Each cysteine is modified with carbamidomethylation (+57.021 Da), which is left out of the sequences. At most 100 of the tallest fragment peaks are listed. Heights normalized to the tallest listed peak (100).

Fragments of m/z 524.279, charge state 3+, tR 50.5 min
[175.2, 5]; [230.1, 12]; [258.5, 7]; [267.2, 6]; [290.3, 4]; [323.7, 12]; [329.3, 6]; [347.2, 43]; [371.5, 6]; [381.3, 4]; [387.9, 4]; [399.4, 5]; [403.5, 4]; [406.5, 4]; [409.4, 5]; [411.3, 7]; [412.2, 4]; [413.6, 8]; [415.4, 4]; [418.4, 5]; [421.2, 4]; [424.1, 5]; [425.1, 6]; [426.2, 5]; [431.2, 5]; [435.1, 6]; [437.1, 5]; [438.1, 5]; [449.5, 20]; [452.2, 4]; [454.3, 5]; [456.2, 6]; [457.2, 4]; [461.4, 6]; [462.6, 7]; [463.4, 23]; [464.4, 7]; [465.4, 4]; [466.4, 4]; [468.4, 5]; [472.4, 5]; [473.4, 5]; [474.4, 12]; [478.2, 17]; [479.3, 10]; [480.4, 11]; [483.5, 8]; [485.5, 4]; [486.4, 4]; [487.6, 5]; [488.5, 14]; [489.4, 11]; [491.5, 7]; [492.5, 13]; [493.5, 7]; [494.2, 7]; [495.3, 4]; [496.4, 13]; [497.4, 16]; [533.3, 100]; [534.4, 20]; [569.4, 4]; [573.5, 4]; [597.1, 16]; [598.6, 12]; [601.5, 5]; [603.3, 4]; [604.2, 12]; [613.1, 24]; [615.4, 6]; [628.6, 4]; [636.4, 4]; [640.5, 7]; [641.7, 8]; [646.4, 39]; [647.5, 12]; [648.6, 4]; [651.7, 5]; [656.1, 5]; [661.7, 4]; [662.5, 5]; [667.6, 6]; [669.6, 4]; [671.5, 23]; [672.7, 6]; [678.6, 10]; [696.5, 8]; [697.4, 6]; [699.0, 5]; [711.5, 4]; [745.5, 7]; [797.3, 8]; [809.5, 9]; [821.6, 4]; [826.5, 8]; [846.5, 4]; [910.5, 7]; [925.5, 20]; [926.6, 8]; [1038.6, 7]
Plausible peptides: {"TKPEALGEVIWGDR": 0.99}
Modified residues: none
Cleavages seen: 7 of 13
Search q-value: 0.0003
Measured neutral mass: 1569.815 Da
Matched peaks: 175.2 is y1 +R; 347.2 is y3 +GD; 533.3 is y4 +W; 646.4 is y5 +I; 323.7 is y5++; 745.5 is y6 +V; 671.5 is y12++; 230.1 is b2 +TK; 456.2 is b4 +PE; 826.5 is b8; 413.6 is b8++; 925.5 is b9 +V; 463.4 is b9++; 1038.6 is b10 +I; 613.1 is b11++ +W; 534.4 is y4 M+1; 647.5 is y5 M+1; 926.6 is b9 M+1

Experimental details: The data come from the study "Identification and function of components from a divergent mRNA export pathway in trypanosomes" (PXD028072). Species of origin: Trypanosoma cruzi Dm28c. The proteins had been digested by trypsin. Mass spectrometer: LTQ Orbitrap XL ETD. Fragments were measured at unit resolution, so match them within 0.5 m/z.